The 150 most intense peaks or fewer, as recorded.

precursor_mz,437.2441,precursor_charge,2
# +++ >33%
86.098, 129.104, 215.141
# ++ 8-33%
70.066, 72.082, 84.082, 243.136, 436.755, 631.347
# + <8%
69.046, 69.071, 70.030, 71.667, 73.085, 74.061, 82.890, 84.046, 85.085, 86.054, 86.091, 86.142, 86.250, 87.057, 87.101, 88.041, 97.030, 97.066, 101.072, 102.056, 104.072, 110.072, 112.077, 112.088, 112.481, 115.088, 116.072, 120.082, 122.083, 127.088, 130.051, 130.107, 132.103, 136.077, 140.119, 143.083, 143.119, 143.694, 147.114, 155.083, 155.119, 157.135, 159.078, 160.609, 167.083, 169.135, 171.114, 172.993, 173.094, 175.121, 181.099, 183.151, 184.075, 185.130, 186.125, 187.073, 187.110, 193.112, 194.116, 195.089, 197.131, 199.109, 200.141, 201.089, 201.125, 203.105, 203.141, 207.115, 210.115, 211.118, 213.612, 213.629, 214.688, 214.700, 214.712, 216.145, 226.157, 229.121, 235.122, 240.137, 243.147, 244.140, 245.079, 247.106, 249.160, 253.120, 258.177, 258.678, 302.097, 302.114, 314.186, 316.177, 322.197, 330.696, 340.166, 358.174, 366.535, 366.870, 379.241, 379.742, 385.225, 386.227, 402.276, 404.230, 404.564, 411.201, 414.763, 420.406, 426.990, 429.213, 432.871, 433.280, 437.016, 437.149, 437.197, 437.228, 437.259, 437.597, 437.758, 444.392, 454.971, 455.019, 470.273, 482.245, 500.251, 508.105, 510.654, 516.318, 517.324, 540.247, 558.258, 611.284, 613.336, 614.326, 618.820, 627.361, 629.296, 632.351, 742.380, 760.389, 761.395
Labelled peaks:
132.10: y1 +L
203.14: y2 +A
402.28: y4 +KA
516.32: y6 +GG
631.35: y7 +D
316.18: y7(2+)
760.39: y8 +E
243.14: b2 +IE
742.38: b8
185.13: y2-H2O
613.34: y7-H2O
614.33: y7-NH3
215.14: a2
115.09: int(AA-CO)
143.08: int(AA)
186.13: int(GK)
200.14: int(KA)
243.15: int(GGK)
245.08: int(ED)
302.10: int(EDG)
314.19: int(GGKA)
358.17: int(DGGK)
84.05: imm E-H2O
84.08: imm K-NH3
86.10: imm L/I
88.04: imm D
102.06: imm E
85.09: imm K-NH3 M+1
216.15: a2 M+1
244.14: b2 M+1
517.32: y6 M+1
632.35: y7 M+1
761.40: y8 M+1
Match: IEDGGKAAL
Conf.: 99%
Theoretical neutral mass: 872.4603 Da | Precursor mass error: +15.2 ppm | Share of listed intensity explained: 46% | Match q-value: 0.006 | From protein: Protein Shroom4 (SHROOM4, Q9ULL8) | Organism: Homo sapiens

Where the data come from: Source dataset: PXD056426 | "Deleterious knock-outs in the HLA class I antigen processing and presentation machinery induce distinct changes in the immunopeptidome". Species: Homo sapiens. Sample details: strain: HAP1; material: cultured cells; extract: HLA class I immunopeptides (W6/32 immunoprecipitation). No protease digestion was performed before the peptides were measured. Setup: Q Exactive HF, HCD.